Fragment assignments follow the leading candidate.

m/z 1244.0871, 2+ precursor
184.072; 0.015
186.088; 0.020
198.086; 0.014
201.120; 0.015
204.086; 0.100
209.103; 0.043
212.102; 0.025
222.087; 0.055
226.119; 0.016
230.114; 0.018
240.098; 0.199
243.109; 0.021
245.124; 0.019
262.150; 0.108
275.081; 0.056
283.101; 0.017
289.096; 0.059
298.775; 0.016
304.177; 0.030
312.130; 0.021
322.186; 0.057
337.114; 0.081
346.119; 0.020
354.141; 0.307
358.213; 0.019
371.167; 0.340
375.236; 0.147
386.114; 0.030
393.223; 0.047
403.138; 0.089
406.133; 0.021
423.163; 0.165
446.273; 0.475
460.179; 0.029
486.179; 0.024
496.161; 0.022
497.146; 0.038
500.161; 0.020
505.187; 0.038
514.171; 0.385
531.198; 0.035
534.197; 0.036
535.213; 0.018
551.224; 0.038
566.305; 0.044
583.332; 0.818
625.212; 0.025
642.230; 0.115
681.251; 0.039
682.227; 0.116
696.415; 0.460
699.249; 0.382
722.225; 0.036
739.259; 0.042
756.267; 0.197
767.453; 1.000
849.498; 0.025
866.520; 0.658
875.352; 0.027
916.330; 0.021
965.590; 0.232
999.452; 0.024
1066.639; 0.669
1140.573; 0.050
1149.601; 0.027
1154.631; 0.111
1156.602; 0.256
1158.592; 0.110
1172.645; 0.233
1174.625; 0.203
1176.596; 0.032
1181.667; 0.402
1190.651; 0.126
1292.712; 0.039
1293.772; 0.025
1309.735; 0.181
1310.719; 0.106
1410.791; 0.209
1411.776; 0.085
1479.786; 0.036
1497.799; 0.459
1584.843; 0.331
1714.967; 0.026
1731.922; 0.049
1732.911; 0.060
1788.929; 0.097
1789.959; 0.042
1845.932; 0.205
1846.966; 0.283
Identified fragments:
ion	m/z
y2	262.150
y3	375.236
y4	446.273
y5	583.332
y6	696.415
y7	767.453
y8	866.520
y9	965.590
y10	1066.639
y11	1181.667
y12	1309.735
y14	1497.799
y15	1584.843
y16	1731.922
y17	1788.929
y18	1845.932
b2	240.098
b3	354.141
b4	514.171
b5	642.230
b6	699.249
b7	756.267
y2-NH3	245.124
y3-NH3	358.213
y5-NH3	566.305
y8-NH3	849.498
y12-NH3	1292.712
y14-H2O	1479.786
b2-H2O	222.087
b3-NH3	337.114
b4-H2O	496.161
b4-NH3	497.146
b5-NH3	625.212
b6-NH3	682.227
a2	212.102
a4	486.179
int QG	186.088
int HA	209.103
int TQ	230.114
int QN	243.109
int NC(+57.02)	275.081
int C(+57.02)Q	289.096
int ALH	322.186
int C(+57.02)QG	346.119
int ALHA	393.223
int QNC(+57.02)	403.138
int QNC(+57.02)Q	531.198
y16 isotope	1732.911
Peptide: (-17.03)-QQNC(+57.02)QGGFSSTQDTVVALHALSR
Confidence: 0.99
PTMs: cyclisation to pyroglutamate on the N-terminus and carbamidomethylation on C4
Calculated monoisotopic mass: 2486.1608 Da
Cleavages seen: 19 of 22
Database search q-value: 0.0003
Organism: Bos taurus
Measured neutral mass: 2486.160 Da

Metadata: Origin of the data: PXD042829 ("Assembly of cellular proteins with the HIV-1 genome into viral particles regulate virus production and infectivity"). This sample is of Homo sapiens origin. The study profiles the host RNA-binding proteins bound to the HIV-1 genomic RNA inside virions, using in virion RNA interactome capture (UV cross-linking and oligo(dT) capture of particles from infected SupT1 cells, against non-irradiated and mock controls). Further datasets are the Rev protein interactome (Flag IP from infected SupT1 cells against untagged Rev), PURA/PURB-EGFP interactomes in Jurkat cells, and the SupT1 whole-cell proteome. Sample conditions: strain: SupT1; material: Flag immunoprecipitate from cell lysate. Digest: trypsin. Analysis was carried out on Q Exactive. Note that fragments of known charge are reported as if singly charged.